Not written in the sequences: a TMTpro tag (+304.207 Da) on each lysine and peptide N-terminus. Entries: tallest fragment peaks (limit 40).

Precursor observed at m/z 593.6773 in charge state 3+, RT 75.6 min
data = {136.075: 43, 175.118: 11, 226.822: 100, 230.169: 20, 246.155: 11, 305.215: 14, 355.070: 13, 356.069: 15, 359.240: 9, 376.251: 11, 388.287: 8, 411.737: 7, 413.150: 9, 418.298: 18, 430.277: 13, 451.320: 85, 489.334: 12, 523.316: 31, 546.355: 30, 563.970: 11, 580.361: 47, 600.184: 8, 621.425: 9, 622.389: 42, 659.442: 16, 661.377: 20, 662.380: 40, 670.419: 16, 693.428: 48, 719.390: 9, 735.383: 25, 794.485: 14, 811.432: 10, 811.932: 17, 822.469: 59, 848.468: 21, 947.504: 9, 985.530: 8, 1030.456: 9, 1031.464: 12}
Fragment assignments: y1 +K 451.320, y2 +E 580.361, y4 +TL 794.485, b1 +A 376.251, b2 +F 523.316, b3 +V 622.389, b4 +A 693.428, b5 +E 822.469, b6 +Y 985.530, immonium Y 136.075, tag ion 305.215
Candidate peptides:
#1 AFVAEYTLEK (99%)
Modifications: only the fixed ones
Precursor error: -0.6 ppm
Share of listed intensity explained: 44%
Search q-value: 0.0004
Measured neutral mass: 1778.010 Da

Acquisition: Proteins were proteolysed with trypsin. Source instrument: Orbitrap Fusion Lumos.